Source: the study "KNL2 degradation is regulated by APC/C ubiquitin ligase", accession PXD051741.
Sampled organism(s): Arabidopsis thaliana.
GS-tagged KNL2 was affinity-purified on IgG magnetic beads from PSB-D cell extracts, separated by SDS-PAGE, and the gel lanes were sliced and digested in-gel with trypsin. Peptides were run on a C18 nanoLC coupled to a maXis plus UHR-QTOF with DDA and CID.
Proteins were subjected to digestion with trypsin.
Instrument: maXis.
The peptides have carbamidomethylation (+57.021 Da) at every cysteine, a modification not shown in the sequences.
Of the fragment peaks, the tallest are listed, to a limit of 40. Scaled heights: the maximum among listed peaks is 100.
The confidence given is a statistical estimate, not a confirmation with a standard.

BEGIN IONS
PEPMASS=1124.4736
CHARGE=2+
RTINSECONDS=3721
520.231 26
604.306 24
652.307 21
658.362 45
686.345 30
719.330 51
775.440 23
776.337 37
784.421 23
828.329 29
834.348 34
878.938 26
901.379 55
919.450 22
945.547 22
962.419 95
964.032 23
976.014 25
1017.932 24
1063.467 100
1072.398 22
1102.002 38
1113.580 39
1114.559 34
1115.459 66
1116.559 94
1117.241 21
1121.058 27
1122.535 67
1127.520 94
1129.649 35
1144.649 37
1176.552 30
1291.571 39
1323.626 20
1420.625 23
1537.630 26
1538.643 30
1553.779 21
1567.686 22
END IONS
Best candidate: TDVMSM(+15.99)FEDLTQDDQDSVR, probability 0.90 or TDVM(+15.99)SMFEDLTQDDQDSVR, probability 0.10
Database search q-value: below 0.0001
Residues the ladder does not order: T1-M4, S5-M6, Q12-D13, Q15-R19
Peak identities, assuming the first:
604.306	y5+
719.330	y6+ +D
962.419	y8+ +QD
1063.467	y9+ +T
1176.552	y10+ +L
1291.571	y11+ +D
1420.625	y12+ +E
1567.686	y13+ +F
901.379	y15++ +SM(+15.99)
828.329	b7+
1072.398	b9+ +ED
1115.459	precursor-H2O++